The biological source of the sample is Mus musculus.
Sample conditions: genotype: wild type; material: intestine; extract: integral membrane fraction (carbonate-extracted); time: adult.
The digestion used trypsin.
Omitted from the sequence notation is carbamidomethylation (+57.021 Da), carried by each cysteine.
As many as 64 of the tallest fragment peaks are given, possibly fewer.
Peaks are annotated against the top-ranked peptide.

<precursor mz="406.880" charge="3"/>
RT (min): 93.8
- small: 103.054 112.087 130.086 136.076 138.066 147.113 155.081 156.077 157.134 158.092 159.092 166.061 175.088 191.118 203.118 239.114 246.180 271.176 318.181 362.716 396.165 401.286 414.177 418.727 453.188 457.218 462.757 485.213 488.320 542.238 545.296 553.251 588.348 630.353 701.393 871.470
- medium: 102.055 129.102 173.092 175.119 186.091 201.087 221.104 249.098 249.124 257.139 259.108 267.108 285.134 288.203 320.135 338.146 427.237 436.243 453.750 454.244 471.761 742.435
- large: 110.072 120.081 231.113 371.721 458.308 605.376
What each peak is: 175.119 -> y1 +R; 288.203 -> y2 +L; 401.286 -> y3 +L; 458.308 -> y4 +G; 605.376 -> y5 +F; 742.435 -> y6 +H; 371.721 -> y6++; 871.470 -> y7 +E; 436.243 -> y7++; 471.761 -> y8++ +A; 545.296 -> y9++ +F; 158.092 -> y1-NH3; 271.176 -> y2-NH3; 588.348 -> y5-NH3; 427.237 -> y7-H2O++; 462.757 -> y8-H2O++; 259.108 -> b2-H2O; 457.218 -> b8-H2O++; 102.055 -> a1; 249.124 -> a2; 173.092 -> int. AE-CO; 201.087 -> int. AE; 239.114 -> int. EH-CO; 249.098 -> int. EH-H2O; 257.139 -> int. HF-CO; 267.108 -> int. EH; 285.134 -> int. HF; 318.181 -> int. FGL; 320.135 -> int. AEH-H2O; 338.146 -> int. AEH; 396.165 -> int. EHF-H2O; 414.177 -> int. EHF; 485.213 -> int. FAEH; 110.072 -> immonium H; 112.087 -> immonium R-NH3; 120.081 -> immonium F
Rank 1: EFAEHFGLLR (confident)
Modified residues: none; Intensity explained: 77%; Cleavages seen: 9 of 9; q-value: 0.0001; From protein: Dimethylaniline monooxygenase [N-oxide-forming] 4 (Fmo4, Q8VHG0); Protein positions: 93-102; Precursor neutral mass: 1217.618 Da; Residues whose order the peaks leave open: none